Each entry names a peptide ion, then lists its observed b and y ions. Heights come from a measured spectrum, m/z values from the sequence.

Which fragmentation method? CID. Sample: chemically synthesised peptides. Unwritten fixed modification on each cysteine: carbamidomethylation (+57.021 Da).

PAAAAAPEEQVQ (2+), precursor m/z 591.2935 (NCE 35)
240.134 ... 3 b3;
246.145 ... 3 y2;
311.171 ... 4 b4;
374.203 ... 2 y3;
382.208 ... 13 b5;
453.246 ... 84 b6;
503.246 ... 2 y4;
550.298 ... 3 b7;
679.341 ... 4 b8;
729.341 ... 100 y6;
800.378 ... 15 y7;
808.384 ... 4 b9;
871.416 ... 4 y8;
936.442 ... 9 b10;
942.453 ... 3 y9;
1035.510 ... 39 b11

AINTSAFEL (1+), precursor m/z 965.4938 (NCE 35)
400.219 ... 3 b4;
408.213 ... 6 y3;
487.251 ... 6 b5;
558.288 ... 20 b6;
566.282 ... 9 y5;
667.330 ... 32 y6;
705.357 ... 33 b7;
781.373 ... 40 y7;
834.399 ... 100 b8;
894.457 ... 2 y8

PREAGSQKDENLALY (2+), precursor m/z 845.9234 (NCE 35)
254.161 ... 1 b2;
383.204 ... 2 b3;
427.728 ... 1 b8++;
454.241 ... 4 b4;
485.241 ... 2 b9++;
511.262 ... 3 b5;
590.796 ... 1 y10++;
598.294 ... 6 b6;
606.784 ... 5 b11++;
619.307 ... 2 y11++;
654.825 ... 9 y12++;
663.326 ... 26 b12++;
698.844 ... 36 b13++;
719.346 ... 1 y13++;
722.372 ... 2 y6;
726.353 ... 12 b7;
755.386 ... 100 b14++;
837.399 ... 2 y7;
854.448 ... 10 b8;
965.494 ... 3 y8;
969.475 ... 16 b9;
1098.517 ... 7 b10;
1212.560 ... 4 b11;
1308.643 ... 2 y12;
1325.644 ... 3 b12;
1396.682 ... 2 b13

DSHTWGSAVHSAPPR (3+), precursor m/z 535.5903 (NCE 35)
175.119 ... 4 y1;
332.680 ... 54 y6++;
340.125 ... 14 b3;
369.224 ... 32 y3;
382.214 ... 4 y7++;
417.733 ... 4 y8++;
421.675 ... 4 b8++;
440.262 ... 32 y4;
441.173 ... 30 b4;
461.249 ... 8 y9++;
471.209 ... 6 b9++;
489.759 ... 44 y10++;
527.294 ... 90 y5;
539.739 ... 4 b10++;
582.799 ... 96 y11++;
618.773 ... 12 b12++;
627.252 ... 8 b5;
633.323 ... 100 y12++;
664.353 ... 36 y6;
667.300 ... 4 b13++;
684.274 ... 4 b6;
701.852 ... 8 y13++;
763.421 ... 2 y7;
842.343 ... 10 b8;
941.411 ... 28 b9;
978.512 ... 2 y10

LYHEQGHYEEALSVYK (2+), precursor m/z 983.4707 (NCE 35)
310.176 ... 7 y2;
409.245 ... 4 y3;
414.214 ... 10 b3;
496.277 ... 17 y4;
543.256 ... 9 b4;
579.254 ... 2 b9++;
609.361 ... 5 y5;
643.775 ... 5 b10++;
671.315 ... 13 b5;
679.294 ... 21 b11++;
680.398 ... 16 y6;
712.346 ... 2 y12++;
728.336 ... 10 b6;
735.836 ... 8 b12++;
776.868 ... 6 y13++;
779.352 ... 16 b13++;
809.440 ... 10 y7;
828.886 ... 15 b14++;
845.397 ... 100 y14++;
865.395 ... 14 b7;
910.418 ... 22 b15++;
926.929 ... 16 y15++;
938.483 ... 15 y8;
1028.458 ... 11 b8;
1101.546 ... 20 y9;
1157.501 ... 11 b9;
1238.605 ... 14 y10;
1286.544 ... 12 b10;
1295.627 ... 34 y11;
1357.581 ... 10 b11;
1423.685 ... 16 y12;
1470.665 ... 22 b12;
1552.728 ... 12 y13;
1557.697 ... 5 b13;
1656.765 ... 8 b14;
1819.829 ... 2 b15

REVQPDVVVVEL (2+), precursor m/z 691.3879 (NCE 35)
261.145 ... 6 y2;
360.213 ... 9 y3;
385.219 ... 1 b3;
412.717 ... 1 b7++;
459.281 ... 5 y4;
462.251 ... 10 b8++;
511.785 ... 44 b9++;
513.278 ... 13 b4;
558.350 ... 6 y5;
561.319 ... 68 b10++;
625.841 ... 100 b11++;
725.358 ... 1 b6;
824.426 ... 12 b7;
869.498 ... 8 y8;
923.495 ... 23 b8;
1022.563 ... 35 b9;
1121.631 ... 29 b10

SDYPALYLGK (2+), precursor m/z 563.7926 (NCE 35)
203.066 ... 6 b2;
204.134 ... 3 y2;
317.218 ... 8 y3;
366.130 ... 30 b3;
381.231 ... 5 y7++;
463.182 ... 64 b4;
480.282 ... 16 y4;
520.277 ... 7 y9++;
534.219 ... 7 b5;
593.366 ... 4 y5;
647.304 ... 15 b6;
664.403 ... 9 y6;
761.456 ... 100 y7;
810.367 ... 6 b7;
923.451 ... 11 b8;
924.519 ... 34 y8;
980.472 ... 4 b9